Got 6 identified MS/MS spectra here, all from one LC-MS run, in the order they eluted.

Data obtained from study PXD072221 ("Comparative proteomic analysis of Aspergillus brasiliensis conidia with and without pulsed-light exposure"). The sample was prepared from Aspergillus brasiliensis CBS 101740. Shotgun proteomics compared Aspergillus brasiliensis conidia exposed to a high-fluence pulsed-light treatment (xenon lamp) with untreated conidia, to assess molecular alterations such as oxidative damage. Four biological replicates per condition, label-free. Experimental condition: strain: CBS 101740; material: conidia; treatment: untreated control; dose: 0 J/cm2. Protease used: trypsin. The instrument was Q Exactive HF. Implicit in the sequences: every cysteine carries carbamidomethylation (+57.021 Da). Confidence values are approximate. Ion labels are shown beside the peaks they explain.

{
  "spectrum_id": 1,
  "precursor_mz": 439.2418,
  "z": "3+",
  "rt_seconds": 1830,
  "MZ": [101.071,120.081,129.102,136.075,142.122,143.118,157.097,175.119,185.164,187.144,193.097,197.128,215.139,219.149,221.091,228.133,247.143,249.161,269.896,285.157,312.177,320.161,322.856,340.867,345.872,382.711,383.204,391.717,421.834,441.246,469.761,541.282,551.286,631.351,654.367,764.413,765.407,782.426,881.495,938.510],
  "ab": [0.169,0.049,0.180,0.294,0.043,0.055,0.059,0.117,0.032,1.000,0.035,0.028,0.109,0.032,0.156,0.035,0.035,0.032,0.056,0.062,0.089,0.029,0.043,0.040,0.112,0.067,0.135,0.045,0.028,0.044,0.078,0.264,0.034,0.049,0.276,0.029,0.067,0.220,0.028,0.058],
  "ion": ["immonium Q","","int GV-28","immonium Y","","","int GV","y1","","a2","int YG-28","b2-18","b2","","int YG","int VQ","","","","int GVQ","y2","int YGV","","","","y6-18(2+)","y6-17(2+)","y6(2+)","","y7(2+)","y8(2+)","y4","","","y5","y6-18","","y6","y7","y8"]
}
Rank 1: TLYGVQLTQHR (almost certain)

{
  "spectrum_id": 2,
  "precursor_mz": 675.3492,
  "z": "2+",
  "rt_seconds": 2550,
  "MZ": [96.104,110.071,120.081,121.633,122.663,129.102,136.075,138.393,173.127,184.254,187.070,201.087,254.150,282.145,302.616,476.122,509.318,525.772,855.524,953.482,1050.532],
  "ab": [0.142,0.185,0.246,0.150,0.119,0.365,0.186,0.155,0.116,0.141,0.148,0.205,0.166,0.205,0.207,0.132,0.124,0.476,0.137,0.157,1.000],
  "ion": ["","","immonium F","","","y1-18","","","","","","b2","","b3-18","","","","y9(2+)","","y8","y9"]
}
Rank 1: (ac)-ASVPSVQCFGKK (highly likely)

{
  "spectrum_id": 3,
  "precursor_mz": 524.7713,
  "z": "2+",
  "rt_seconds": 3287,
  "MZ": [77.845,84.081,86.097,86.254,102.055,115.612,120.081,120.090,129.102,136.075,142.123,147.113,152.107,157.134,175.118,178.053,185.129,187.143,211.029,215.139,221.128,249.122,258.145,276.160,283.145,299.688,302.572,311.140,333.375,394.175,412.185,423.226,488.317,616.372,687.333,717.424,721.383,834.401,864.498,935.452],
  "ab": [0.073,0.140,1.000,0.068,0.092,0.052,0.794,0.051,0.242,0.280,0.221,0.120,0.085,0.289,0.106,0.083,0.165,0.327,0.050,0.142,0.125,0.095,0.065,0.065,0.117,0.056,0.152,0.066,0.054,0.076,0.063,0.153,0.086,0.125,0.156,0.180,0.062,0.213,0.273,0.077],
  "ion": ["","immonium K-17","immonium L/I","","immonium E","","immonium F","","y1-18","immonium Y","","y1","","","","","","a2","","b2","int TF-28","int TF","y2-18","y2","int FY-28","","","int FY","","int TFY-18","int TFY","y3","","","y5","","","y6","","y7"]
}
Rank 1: LTFYTFEK (almost certain)

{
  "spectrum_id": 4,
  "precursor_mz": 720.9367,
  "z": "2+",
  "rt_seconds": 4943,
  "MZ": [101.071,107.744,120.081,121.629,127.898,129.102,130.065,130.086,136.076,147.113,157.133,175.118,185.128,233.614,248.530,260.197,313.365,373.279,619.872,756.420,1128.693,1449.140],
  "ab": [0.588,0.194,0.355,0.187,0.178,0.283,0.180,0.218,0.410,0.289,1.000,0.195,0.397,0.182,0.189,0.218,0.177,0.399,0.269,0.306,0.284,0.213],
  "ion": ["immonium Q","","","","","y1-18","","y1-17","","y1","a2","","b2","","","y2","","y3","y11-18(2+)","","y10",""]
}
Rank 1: AIQSAEELLLLIK (highly likely)

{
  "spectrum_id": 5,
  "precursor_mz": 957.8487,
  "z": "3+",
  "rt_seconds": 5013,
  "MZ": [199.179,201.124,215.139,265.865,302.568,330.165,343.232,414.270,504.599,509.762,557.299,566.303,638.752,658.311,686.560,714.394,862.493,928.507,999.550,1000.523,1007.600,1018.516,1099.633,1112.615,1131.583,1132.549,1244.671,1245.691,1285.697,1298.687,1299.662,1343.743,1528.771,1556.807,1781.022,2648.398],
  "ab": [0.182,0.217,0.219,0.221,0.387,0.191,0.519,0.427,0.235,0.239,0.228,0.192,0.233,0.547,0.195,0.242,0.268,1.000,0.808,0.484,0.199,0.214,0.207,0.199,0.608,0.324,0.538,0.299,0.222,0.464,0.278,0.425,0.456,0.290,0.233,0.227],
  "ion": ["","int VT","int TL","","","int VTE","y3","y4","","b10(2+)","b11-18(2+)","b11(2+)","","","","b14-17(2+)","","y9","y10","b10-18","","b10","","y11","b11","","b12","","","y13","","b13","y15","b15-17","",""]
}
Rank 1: TSSTRGDIVTLLVTEGELAGQTIDAPVK (highly likely)

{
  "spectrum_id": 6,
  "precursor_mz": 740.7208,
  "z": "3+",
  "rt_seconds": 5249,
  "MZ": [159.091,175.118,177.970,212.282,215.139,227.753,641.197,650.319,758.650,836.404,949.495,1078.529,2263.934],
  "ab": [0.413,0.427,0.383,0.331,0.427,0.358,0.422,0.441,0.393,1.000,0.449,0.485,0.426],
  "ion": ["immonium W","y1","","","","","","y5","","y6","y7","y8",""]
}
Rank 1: FQQLNVAVELELWQEAFR (highly likely)